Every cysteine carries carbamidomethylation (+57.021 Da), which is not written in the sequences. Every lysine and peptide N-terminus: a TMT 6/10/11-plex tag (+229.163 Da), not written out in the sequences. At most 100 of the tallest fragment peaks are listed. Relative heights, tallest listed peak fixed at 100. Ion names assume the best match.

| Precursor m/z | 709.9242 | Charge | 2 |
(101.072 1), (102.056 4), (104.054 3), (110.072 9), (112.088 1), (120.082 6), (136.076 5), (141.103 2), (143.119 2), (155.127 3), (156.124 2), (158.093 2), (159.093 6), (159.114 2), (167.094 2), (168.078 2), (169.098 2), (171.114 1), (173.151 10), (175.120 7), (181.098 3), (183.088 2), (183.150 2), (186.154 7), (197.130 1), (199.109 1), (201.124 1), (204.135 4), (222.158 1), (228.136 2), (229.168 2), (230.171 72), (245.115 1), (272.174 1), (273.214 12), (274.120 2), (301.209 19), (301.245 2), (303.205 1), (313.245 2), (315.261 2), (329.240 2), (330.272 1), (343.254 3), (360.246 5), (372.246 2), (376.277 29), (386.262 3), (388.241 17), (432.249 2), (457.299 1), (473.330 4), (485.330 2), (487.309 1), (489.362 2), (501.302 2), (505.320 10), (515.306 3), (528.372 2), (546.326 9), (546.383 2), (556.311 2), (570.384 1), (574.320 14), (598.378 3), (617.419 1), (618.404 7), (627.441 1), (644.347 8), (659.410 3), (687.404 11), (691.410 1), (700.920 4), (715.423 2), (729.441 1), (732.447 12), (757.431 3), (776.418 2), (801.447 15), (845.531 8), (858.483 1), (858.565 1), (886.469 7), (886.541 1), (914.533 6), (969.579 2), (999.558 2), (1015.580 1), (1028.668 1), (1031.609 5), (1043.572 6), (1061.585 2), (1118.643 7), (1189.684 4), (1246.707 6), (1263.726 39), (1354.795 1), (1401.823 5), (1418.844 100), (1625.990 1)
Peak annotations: [(1418.844, "p"), (230.171, "intact tag"), (376.277, "y1"), (301.209, "b1"), (388.241, "b2"), (801.447, "b5"), (574.320, "b3"), (732.447, "y4"), (273.214, "a1"), (687.404, "b4"), (505.320, "y2"), (546.326, "a3"), (845.531, "y5"), (1118.643, "y7"), (618.404, "y3"), (1043.572, "b7"), (914.533, "b6"), (159.093, "immonium W"), (360.246, "a2"), (1031.609, "y6"), (102.056, "immonium E"), (700.920, "p-18^2+"), (659.410, "a4"), (556.311, "b3-18"), (715.423, "y4-17"), (1015.580, "a7"), (487.309, "y2-18"), (886.541, "a6")]
Candidate: ASWLNLEK [99%]
Calculated monoisotopic mass: 1417.8335 Da | Matched intensity: 63% | Bonds covered: 7 of 7 | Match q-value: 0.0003 | From protein: 30S ribosomal protein S1 (rpsA, Q0KDH6) | Position in protein: 98-105 | Protein's organism: Cupriavidus necator | Precursor neutral mass: 1417.834 Da | Cleavage: one end was not made by the enzyme | Residues the ladder does not order: none

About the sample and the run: Sample origin: Cupriavidus necator H16. The study examines how Cupriavidus necator H16 responds to nitrogen limitation, which induces PHA bioplastic production. Cells were grown 48 h in minimal gluconate medium with full or limited ammonium. They were compared by expression proteomics and by TMT-labelled thermal proteome profiling of intact cells across a heat gradient. Sample conditions: strain: H16; material: cells. Enzyme: trypsin. Run on Q Exactive. Fragment m/z values are singly charged equivalents where a charge could be assigned, and as recorded otherwise.